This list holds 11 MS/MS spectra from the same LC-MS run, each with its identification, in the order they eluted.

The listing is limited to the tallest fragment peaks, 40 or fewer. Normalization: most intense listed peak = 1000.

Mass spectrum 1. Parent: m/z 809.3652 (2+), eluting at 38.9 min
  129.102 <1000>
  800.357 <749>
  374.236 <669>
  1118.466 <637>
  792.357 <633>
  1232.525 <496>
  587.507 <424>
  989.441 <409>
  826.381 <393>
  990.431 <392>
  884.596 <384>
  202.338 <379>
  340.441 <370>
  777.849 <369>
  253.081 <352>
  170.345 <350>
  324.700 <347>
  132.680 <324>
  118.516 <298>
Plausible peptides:
1. EQKNEYC[+57.0215]YEGGIK (90%)
Mods: carbamidomethylation on C7 | Molecular formula: C69H104N18O25S | Protein: DNA gyrase subunit B (gyrB, A0ABN3ZGD7) | Measured neutral mass: 1616.716 Da | Residues whose order the peaks leave open: E1-K3, C7-E9, G10-K13
Peaks accounted for: {"129.102": "y1-H2O", "374.236": "y4", "792.357": "b6", "800.357": "precursor-H2O²⁺", "826.381": "y7", "989.441": "y8", "1118.466": "y9", "1232.525": "y10"}

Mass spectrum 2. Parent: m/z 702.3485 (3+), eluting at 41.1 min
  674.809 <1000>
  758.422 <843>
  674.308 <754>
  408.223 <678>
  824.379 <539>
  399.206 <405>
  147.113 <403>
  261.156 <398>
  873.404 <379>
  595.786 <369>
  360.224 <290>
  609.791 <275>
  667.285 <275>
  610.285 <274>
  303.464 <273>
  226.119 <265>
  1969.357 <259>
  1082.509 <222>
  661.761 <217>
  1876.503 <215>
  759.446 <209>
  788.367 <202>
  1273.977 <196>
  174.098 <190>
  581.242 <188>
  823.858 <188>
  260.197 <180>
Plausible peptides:
1. MVERHEIEGHEPMAVVNK (90%)
Mods: none | Molecular formula: C89H145N27O28S2 | Protein: YqiW (BATR1942_10305, A0ABN3ZBV6) | Measured neutral mass: 2104.024 Da | Residues whose order the peaks leave open: M1-H10, P12-V15
Peaks accounted for: {"147.113": "y1", "261.156": "y2", "360.224": "y3", "399.206": "internal PMAV", "609.791": "b10²⁺", "674.308": "b11²⁺", "674.809": "b11²⁺ M+1", "758.422": "y7", "873.404": "b15²⁺"}

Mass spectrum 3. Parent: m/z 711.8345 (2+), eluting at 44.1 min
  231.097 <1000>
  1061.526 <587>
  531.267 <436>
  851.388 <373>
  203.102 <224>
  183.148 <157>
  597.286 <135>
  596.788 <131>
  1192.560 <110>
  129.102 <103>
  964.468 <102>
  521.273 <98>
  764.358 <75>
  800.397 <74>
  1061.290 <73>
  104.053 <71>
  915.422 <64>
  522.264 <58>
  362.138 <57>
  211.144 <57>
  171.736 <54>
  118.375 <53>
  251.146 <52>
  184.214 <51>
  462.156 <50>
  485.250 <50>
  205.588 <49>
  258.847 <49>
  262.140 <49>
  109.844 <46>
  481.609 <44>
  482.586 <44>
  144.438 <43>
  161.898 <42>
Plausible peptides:
1. TEMPISQDMKDK (99%)
Mods: none | Molecular formula: C58H99N15O22S2 | Protein: CTP synthase (pyrG, A0ABN3ZDM4) | Measured neutral mass: 1421.654 Da | Residues whose order the peaks leave open: T1-E2, Q7-D8, M9-K10, D11-K12
Peaks accounted for: {"104.053": "imm(M)", "129.102": "y1-H2O", "183.148": "internal PI-CO", "203.102": "a2", "211.144": "internal PI", "231.097": "b2", "262.140": "y2", "362.138": "b3", "521.273": "y4", "522.264": "y9-H2O²⁺", "531.267": "y9²⁺", "596.788": "y10²⁺", "597.286": "y10²⁺ M+1", "764.358": "y6", "851.388": "y7", "964.468": "y8", "1061.526": "y9", "1192.560": "y10"}

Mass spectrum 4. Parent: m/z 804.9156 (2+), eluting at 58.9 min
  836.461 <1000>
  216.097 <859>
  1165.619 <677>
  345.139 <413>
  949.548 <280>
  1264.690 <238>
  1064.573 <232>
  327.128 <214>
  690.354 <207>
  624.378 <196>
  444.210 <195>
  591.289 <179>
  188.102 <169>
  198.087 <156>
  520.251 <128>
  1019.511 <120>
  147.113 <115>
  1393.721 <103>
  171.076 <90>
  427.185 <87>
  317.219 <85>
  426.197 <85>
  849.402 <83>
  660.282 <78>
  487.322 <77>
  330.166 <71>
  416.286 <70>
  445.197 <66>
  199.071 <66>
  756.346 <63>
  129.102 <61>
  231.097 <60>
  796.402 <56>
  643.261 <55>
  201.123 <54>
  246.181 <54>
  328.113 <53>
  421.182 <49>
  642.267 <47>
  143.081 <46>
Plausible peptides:
1. NTEVTDIPDHAVAVK (99%)
Mods: none | Molecular formula: C69H113N19O25 | Protein: Acetate kinase (ackA, A0ABN3ZCA5) | Measured neutral mass: 1607.817 Da | Residues whose order the peaks leave open: N1-T2, P8-D9
Peaks accounted for: {"129.102": "y1-H2O", "147.113": "y1", "188.102": "a2", "198.087": "b2-H2O", "199.071": "b2-NH3", "201.123": "internal VT", "216.097": "b2", "231.097": "internal TE", "246.181": "y2", "317.219": "y3", "327.128": "b3-H2O", "328.113": "b3-NH3", "330.166": "internal TEV", "345.139": "b3", "416.286": "y4", "421.182": "internal PDHA", "426.197": "b4-H2O", "427.185": "b4-NH3", "444.210": "b4", "487.322": "y5", "520.251": "internal PDHAV", "591.289": "internal PDHAVA", "624.378": "y6", "642.267": "b6-H2O", "643.261": "b6-NH3", "660.282": "b6", "756.346": "b7-NH3", "796.402": "precursor-NH3²⁺", "836.461": "y8", "949.548": "y9", "1064.573": "y10", "1165.619": "y11", "1264.690": "y12", "1393.721": "y13"}

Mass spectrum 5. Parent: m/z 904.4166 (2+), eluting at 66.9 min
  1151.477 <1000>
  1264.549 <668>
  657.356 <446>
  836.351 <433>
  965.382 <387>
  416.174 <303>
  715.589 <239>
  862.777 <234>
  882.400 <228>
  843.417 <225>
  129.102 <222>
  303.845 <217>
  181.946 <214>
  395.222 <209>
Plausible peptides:
1. TGGAEKLWESEEAMNR (90%)
Mods: none | Molecular formula: C75H118N22O28S | Protein: Short chain dehydrogenase (BATR1942_04800, A0ABN3Z8U5) | Measured neutral mass: 1806.819 Da | Residues whose order the peaks leave open: T1-E5, S10-R16
Peaks accounted for: {"416.174": "b5", "657.356": "b7", "836.351": "y7", "843.417": "b8", "965.382": "y8", "1151.477": "y9", "1264.549": "y10"}

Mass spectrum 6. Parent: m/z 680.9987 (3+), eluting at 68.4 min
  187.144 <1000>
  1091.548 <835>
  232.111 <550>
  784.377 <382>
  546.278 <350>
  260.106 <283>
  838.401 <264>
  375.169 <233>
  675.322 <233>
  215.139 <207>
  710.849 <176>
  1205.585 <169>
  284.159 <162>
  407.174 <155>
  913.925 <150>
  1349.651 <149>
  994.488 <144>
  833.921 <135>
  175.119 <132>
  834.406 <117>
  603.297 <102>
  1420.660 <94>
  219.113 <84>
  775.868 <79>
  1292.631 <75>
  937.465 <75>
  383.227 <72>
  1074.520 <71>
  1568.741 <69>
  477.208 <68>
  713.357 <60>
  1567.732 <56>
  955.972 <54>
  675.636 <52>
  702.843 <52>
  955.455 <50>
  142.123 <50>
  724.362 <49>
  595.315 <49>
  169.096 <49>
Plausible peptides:
1. TIC[+57.0215]VFAGSNPGVNEEYKR (99%)
Mods: carbamidomethylation on C3 | Molecular formula: C88H137N25O29S | Protein: Cytokinin riboside 5'-monophosphate phosphoribohydrolase (BATR1942_15220, A0ABM5M1N2) | Measured neutral mass: 2039.974 Da | Residues whose order the peaks leave open: T1-I2, E15-K17
Peaks accounted for: {"175.119": "y1", "187.144": "a2", "215.139": "b2", "219.113": "internal FA", "232.111": "internal C[+57.0215]V-CO", "260.106": "internal C[+57.0215]V", "375.169": "b3", "407.174": "internal C[+57.0215]VF", "546.278": "y9²⁺", "595.315": "y4", "603.297": "y10²⁺", "675.322": "y12²⁺", "710.849": "y13²⁺", "724.362": "y5", "775.868": "y14-NH3²⁺", "784.377": "y14²⁺", "833.921": "y15²⁺", "838.401": "y6", "913.925": "y16²⁺", "937.465": "y7", "994.488": "y8", "1074.520": "y9-NH3", "1091.548": "y9", "1205.585": "y10", "1292.631": "y11", "1349.651": "y12", "1420.660": "y13", "1567.732": "y14", "1568.741": "y14 M+1"}

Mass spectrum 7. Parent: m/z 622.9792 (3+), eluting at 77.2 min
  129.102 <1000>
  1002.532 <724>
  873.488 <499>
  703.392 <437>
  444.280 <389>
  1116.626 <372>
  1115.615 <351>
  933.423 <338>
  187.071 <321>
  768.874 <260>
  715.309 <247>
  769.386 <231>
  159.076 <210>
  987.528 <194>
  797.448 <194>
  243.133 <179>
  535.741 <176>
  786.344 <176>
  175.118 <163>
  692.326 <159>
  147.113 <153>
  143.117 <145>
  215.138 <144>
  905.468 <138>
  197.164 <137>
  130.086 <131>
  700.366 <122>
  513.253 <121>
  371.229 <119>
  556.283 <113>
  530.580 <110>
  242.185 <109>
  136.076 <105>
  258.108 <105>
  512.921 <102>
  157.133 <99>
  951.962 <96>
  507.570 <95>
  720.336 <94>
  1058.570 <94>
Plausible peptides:
1. AARDWDAFHAIEHSLK (90%)
Mods: none | Molecular formula: C84H123N25O24 | Protein: Urocanate hydratase (hutU, A0ABM5M2R1) | Measured neutral mass: 1865.916 Da | Residues whose order the peaks leave open: A1-D6, A10-E12, H13-L15
Peaks accounted for: {"129.102": "y1-H2O", "130.086": "y1-NH3", "147.113": "y1", "242.185": "y2-H2O", "535.741": "b9²⁺", "692.326": "b12²⁺", "715.309": "b6", "786.344": "b7", "797.448": "y7", "933.423": "b8"}

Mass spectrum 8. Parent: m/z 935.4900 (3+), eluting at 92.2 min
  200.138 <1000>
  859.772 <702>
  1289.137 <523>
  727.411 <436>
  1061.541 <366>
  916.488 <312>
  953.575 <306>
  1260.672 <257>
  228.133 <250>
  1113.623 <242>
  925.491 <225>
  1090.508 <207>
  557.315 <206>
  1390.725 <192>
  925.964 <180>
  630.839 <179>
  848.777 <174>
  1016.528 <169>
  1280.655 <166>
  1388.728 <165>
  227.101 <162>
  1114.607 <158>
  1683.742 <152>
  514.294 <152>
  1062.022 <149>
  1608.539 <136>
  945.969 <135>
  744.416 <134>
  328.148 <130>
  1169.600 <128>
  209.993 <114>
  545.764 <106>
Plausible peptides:
1. NIPETKYNEEVVQFC[+57.0215]LIGRPNVGK (90%)
Mods: carbamidomethylation on C15 | Molecular formula: C124H198N34O38S | Protein: GTPase Der (engA, A0ABN3ZB85) | Measured neutral mass: 2803.448 Da | Residues whose order the peaks leave open: N1-I2, P3-K6, Y7-V11, G18-R19, P20-K24
Peaks accounted for: {"200.138": "a2", "227.101": "internal PE", "228.133": "b2", "328.148": "internal PET", "514.294": "y5", "557.315": "y10²⁺", "630.839": "y11²⁺", "727.411": "y7", "744.416": "y13²⁺", "859.772": "y22³⁺", "953.575": "y9", "1061.541": "y18²⁺", "1113.623": "y10", "1260.672": "y11", "1280.655": "y22-NH3²⁺", "1289.137": "y22²⁺", "1388.728": "y12"}

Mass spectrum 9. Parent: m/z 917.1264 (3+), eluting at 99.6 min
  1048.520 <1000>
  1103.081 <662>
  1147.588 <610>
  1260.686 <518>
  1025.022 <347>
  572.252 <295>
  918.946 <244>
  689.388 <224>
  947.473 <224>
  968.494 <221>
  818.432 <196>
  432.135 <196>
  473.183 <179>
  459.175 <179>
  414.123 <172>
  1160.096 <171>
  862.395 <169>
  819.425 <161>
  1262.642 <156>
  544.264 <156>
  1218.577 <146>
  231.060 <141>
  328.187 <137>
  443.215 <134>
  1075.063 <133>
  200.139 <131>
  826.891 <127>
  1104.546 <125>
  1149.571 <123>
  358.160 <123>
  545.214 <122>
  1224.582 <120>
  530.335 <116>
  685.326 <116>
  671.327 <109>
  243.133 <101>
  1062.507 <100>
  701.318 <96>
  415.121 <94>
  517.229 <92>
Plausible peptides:
1. DDSNIGVIVLAGAGDKAFC[+57.0215]SGGDQKVR (90%)
Mods: carbamidomethylation on C19 | Molecular formula: C115H189N35O41S | Protein: 1,4-dihydroxy-2-naphthoyl-CoA synthase (menB, A0ABN3ZE98) | Measured neutral mass: 2748.357 Da | Residues whose order the peaks leave open: S3-N4, G6-V7, L10-A11, G12-K16, A17-D23, Q24-R27
Peaks accounted for: {"231.060": "b2", "414.123": "b4-H2O", "432.135": "b4", "530.335": "y4", "545.214": "b5", "701.318": "b7", "826.891": "y16²⁺", "918.946": "y18²⁺", "968.494": "y19²⁺", "1025.022": "y20²⁺", "1103.081": "y22²⁺", "1224.582": "y11"}
Looks chimeric with: IEDDVLVTEEGATALTR, 2+, precursor 916.47. Ions: b2 243.133, b3 358.160, b4 473.183, b5 572.252, y7 689.388, y8 818.432, y9 947.473, y10 1048.520, y11 1147.588

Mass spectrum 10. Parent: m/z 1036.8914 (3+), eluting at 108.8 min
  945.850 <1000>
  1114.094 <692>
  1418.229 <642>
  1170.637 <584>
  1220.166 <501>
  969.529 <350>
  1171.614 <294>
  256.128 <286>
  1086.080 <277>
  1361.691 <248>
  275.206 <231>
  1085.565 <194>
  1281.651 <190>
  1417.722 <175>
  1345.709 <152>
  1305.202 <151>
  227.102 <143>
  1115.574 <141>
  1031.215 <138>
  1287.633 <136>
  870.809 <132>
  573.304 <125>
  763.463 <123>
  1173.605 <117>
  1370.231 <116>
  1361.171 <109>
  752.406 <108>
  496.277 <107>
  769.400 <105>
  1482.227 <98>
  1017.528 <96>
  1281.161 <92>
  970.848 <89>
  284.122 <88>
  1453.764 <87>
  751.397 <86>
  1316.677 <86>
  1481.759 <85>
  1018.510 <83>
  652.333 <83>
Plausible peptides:
1. TTAPEGLVLGHEITGEVIEAGRDVEFIKK (90%)
Mods: none | Molecular formula: C138H226N36O45 | Protein: Dehydrogenase (BATR1942_18190, A0ABM5M369) | Measured neutral mass: 3107.652 Da | Residues whose order the peaks leave open: P4-E5, G6-L7, H11-D23, V24-E25
Peaks accounted for: {"227.102": "internal PE", "256.128": "b3-H2O", "275.206": "y2", "284.122": "internal PEG", "573.304": "y10-NH3²⁺", "652.333": "b7-H2O", "751.397": "b8-H2O", "763.463": "y6", "769.400": "b8", "1031.215": "precursor-NH3³⁺", "1085.565": "y19²⁺", "1114.094": "y20²⁺", "1170.637": "y21²⁺", "1173.605": "b23²⁺", "1220.166": "y22²⁺", "1287.633": "b25²⁺", "1305.202": "y24²⁺", "1361.171": "b26²⁺", "1417.722": "b27²⁺", "1418.229": "y26²⁺", "1453.764": "y27²⁺", "1481.759": "b28²⁺"}

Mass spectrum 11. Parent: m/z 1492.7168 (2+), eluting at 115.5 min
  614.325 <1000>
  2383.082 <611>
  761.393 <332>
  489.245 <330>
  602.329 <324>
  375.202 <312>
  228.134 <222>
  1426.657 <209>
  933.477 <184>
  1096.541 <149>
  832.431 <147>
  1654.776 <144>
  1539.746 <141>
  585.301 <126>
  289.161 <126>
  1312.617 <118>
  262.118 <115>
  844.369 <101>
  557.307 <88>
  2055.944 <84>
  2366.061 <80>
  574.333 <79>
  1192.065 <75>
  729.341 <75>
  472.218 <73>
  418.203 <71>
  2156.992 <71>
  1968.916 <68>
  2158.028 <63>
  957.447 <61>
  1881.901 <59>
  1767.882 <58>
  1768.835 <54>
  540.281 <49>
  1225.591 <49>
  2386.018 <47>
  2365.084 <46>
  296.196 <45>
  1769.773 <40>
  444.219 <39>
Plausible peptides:
1. NLFNIPETSSNLDINSEYTAFPVENR (99%)
Mods: none | Molecular formula: C131H198N34O46 | Protein: Global transcriptional regulator CodY (codY, A0ABM5LW92) | Measured neutral mass: 2983.419 Da | Residues whose order the peaks leave open: N1-L2, P6-E7, N11-L12, P22-V23, N25-R26
Peaks accounted for: {"228.134": "b2", "262.118": "internal FN", "289.161": "y2", "375.202": "b3", "418.203": "y3", "472.218": "b4-NH3", "489.245": "b4", "574.333": "a5", "585.301": "b5-NH3", "602.329": "b5", "614.325": "y5", "761.393": "y6", "832.431": "y7", "933.477": "y8", "1096.541": "y9", "1192.065": "y21²⁺", "1225.591": "y10", "1312.617": "y11", "1426.657": "y12", "1539.746": "y13", "1654.776": "y14", "1881.901": "y16", "1968.916": "y17", "2055.944": "y18", "2156.992": "y19", "2365.084": "y21-H2O", "2366.061": "y21-NH3", "2383.082": "y21"}

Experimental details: Derived from Bacillus atrophaeus ATCC 9372. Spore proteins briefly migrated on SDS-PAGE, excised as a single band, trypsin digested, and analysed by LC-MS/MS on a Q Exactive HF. Sample conditions: strain: ATCC 9372; material: spores; extract: SDS-PAGE single band, trypsin digest. Enzymatic digestion was performed using trypsin. The instrument used was Q Exactive HF.